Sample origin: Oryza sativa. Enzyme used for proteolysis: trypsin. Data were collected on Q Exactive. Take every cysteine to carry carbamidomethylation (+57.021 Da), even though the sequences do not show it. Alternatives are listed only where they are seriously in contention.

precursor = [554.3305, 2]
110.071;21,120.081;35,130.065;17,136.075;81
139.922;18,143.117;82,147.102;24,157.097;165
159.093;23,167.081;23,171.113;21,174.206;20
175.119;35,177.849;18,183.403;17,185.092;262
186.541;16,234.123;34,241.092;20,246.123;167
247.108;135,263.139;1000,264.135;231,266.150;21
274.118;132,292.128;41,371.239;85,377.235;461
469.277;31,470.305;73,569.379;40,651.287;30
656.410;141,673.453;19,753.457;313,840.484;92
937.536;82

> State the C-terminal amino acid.
R, arginine.

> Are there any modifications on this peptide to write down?
No reportable modification.

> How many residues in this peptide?
The peptide has 11 residues.

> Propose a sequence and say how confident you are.
GLPSPSVVPVR
Estimated confidence: 99%

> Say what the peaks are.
{"143.117": "a2", "171.113": "b2", "175.119": "y1", "371.239": "y3", "377.235": "y7(2+)", "469.277": "y9(2+)", "470.305": "y4", "569.379": "y5", "656.410": "y6", "753.457": "y7", "840.484": "y8", "937.536": "y9"}

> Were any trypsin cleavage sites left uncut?
It has none.

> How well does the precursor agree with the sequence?
The theoretical value, m/z 554.3297, yields a relative error of +1.5 ppm.

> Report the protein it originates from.
Acyl transferase 15 (AT15, Q7XHC4), residues 185 to 195; the same sequence is also encoded elsewhere (other genes: 1).

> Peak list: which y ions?
y1, y3, y4, y5, y6, y7, y8 and y9.